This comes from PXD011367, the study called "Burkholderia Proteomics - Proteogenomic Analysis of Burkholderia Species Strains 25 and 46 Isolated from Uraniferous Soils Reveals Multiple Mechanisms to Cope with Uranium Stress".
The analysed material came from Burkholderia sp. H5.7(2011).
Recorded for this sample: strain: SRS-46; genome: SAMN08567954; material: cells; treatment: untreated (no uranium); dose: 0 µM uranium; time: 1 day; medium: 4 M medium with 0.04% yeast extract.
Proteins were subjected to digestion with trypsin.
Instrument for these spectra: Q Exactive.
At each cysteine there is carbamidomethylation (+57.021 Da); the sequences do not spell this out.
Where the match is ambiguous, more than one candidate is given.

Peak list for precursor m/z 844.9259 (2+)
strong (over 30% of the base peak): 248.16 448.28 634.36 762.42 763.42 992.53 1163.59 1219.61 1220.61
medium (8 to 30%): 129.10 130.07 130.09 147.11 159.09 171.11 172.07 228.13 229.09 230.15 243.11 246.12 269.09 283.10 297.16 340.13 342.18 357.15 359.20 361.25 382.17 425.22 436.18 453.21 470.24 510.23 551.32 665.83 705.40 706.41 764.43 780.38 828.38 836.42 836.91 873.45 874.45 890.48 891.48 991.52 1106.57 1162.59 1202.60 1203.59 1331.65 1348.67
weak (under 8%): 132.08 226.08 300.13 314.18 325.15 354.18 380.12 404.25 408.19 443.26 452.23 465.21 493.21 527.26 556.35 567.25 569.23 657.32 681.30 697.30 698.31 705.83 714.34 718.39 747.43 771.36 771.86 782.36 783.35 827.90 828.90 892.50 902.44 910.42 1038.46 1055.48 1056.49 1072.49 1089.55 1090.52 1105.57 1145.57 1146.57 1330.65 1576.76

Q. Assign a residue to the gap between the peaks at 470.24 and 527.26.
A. The spacing comes out at 57.02. That corresponds to glycine (G), residue mass 57.02.

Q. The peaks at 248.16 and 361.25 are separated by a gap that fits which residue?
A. Gap of 113.09 observed, consistent with residue mass 113.08 for leucine or isoleucine (L/I).

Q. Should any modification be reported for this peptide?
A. No modification to report.

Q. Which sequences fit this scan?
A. {"IGGNQGGNTQGAWSLTK": "confident"}

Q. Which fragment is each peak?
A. y1 (147.11), y2 (248.16), y3 (361.25), y4 (448.28), y5 (634.36), y6 (705.40), y7 (762.42), y8 (890.48), y9 (991.52), y10 (1105.57), y11 (1162.59), y12 (1219.61), b2 (171.11), b3 (228.13), b4 (342.18), b5 (470.24), b6 (527.26), b12 (1055.48), y1-H2O (129.10), y1-NH3 (130.09), y2-H2O (230.15), y8-NH3 (873.45), y11-NH3 (1145.57), y13-NH3 (1330.65), y13-NH3²⁺ (665.83), b4-NH3 (325.15), b5-H2O (452.23), b5-NH3 (453.21), b6-NH3 (510.23), b7-NH3 (567.25), b8-NH3 (681.30), b12-NH3 (1038.46), a4 (314.18), int GN (172.07), int GGN (229.09), int NQ (243.11), int GNQ (300.13), int GGNQ (357.15), immonium W (159.09), b12 13C (1056.49), y11-NH3 13C (1146.57)

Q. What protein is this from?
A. Type VI secretion system tube protein Hcp (VL15_33135, A0A0J5WGT5, Burkholderia cepacia), residues 144 to 160; number of other genes with the same peptide: 3.

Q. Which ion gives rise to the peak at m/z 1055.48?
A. The ion b12 gives the peak at m/z 1055.48; it corresponds to the first 12 residues (IGGNQGGNTQGA), charge 1+.